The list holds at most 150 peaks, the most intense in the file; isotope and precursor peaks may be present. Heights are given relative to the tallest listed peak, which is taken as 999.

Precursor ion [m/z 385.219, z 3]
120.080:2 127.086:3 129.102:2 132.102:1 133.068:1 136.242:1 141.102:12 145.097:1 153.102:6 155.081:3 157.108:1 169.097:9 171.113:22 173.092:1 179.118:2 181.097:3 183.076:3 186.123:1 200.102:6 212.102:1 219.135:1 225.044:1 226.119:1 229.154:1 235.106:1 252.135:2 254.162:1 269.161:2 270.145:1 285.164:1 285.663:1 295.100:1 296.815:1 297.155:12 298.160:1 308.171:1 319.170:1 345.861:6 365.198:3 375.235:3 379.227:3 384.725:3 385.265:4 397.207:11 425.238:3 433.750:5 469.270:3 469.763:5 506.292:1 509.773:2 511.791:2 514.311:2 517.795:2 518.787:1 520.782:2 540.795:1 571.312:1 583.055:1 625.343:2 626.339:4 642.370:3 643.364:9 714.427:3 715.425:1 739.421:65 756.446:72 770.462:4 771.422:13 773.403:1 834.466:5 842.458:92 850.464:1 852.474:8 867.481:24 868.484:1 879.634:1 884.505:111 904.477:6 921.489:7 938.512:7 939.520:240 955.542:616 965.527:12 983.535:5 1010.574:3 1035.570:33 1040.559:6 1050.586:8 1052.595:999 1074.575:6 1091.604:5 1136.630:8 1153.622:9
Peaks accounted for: 132.102: y1 +L | 219.135: y2 +S | 375.235: y3 +R | 756.446: y6 +PQR | 884.505: y7 +Q | 955.542: y8 +A | 1052.595: y9 +P | 270.145: b3 +TPA | 179.118: y3-H2O++ | 514.311: y4-NH3 | 642.370: y5-NH3 | 739.421: y6-NH3 | 867.481: y7-NH3 | 433.750: y7-H2O++ | 938.512: y8-NH3 | 469.270: y8-H2O++ | 469.763: y8-NH3++ | 1035.570: y9-NH3 | 517.795: y9-H2O++ | 181.097: b2-H2O | 252.135: b3-H2O | 171.113: a2 | 141.102: internal PA-CO | 169.097: internal PA | 200.102: internal AQ | 226.119: internal QP | 297.155: internal PAQ | 298.160: internal PAQ iso1 | 868.484: y7-NH3 iso1
Rank 1: TPAQPQRRSL (probable, 90%)
Mods: none
Elemental formula: C48H84N18O15
Theoretical neutral mass: 1152.6364 Da
Bond coverage: 7 of 9
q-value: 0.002
Protein match: Targeting protein for Xklp2 (TPX2, Q9ULW0)
Location: 113-122
Taxon: Homo sapiens
Residues the ladder does not order: P5-R7

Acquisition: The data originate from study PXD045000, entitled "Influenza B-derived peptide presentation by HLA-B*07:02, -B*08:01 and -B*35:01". The material is from Homo sapiens. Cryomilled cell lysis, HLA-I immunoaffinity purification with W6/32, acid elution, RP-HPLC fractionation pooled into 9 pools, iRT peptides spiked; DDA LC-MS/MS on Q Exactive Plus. Experimental condition: strain: C1R.B*07:02; material: B-lymphoblastoid cells; genotype: transfected with HLA-B*07:02; treatment: uninfected; extract: HLA class I peptides immunopurified with W6/32 antibody; fraction: pool 6. The workflow contained no protease digestion step.